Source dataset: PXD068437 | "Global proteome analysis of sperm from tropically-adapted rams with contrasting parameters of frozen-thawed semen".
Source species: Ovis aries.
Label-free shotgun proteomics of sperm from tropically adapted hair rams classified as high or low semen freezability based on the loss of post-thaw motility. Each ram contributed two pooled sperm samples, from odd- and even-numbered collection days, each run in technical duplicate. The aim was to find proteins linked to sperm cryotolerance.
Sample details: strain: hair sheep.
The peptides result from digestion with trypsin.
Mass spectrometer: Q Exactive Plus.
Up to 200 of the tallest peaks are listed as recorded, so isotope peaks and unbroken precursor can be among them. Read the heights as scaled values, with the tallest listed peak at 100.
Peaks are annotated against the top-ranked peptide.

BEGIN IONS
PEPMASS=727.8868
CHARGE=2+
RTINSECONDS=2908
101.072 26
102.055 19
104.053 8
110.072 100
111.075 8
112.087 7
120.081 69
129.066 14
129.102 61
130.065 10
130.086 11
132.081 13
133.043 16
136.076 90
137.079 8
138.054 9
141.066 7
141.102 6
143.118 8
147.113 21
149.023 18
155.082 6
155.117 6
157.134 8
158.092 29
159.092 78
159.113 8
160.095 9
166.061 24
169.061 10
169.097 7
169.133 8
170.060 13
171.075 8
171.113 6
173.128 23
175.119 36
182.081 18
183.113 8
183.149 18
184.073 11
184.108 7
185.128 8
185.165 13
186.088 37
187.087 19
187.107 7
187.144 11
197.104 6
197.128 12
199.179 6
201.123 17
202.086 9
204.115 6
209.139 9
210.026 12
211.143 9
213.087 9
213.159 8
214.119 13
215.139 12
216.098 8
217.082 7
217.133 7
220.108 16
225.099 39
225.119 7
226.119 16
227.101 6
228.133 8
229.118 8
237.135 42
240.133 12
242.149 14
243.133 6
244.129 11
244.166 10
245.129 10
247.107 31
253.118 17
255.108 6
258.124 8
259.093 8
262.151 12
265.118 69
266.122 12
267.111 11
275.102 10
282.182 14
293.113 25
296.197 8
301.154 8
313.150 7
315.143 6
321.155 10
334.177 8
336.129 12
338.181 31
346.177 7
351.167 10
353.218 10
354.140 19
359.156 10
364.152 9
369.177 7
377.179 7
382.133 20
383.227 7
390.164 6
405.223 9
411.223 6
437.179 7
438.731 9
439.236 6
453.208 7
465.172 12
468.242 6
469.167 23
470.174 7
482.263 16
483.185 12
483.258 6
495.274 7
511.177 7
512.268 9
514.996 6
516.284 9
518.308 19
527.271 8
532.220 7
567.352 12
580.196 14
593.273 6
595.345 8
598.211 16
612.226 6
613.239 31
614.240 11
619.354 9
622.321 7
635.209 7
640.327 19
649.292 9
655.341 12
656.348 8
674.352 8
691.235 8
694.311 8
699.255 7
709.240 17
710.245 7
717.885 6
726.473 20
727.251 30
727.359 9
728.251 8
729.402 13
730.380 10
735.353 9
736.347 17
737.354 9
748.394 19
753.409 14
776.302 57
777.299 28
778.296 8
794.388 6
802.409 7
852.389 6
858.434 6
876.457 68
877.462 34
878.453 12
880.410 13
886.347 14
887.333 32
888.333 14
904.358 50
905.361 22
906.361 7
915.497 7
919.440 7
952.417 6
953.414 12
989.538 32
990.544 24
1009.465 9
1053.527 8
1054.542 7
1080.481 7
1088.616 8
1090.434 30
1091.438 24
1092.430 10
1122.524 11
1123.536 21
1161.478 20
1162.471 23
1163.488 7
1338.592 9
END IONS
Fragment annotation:
m/z 101.072: immonium Q
m/z 102.055: immonium E
m/z 110.072: immonium H
m/z 111.075: immonium H isotope
m/z 136.076: immonium Y
m/z 137.079: immonium Y isotope
m/z 182.081: y1
m/z 209.139: a2
m/z 237.135: b2
m/z 253.118: y2
m/z 282.182: int(PAL)
m/z 359.156: int(TEQ)
m/z 383.227: int(PALT)
m/z 405.223: b4
m/z 438.731: b8^2+
m/z 439.236: b8^2+ isotope
m/z 495.274: b9^2+
m/z 512.268: int(PALTE)
m/z 518.308: b5
m/z 619.354: b6
m/z 640.327: int(PALTEQ)
m/z 730.380: b7-H2O
m/z 748.394: b7
m/z 876.457: b8
m/z 877.462: b8 isotope
m/z 989.538: b9
m/z 990.544: b9 isotope
m/z 1088.616: b10
Match: VHPALTEQLVNAY (confidence 0.95)
Mods: none
Mass error: +1.7 ppm
Cleavages seen: 10 of 12
Cleavage: one end was not made by the enzyme
Order not fixed by the main ion series: V1-H2, P3-A4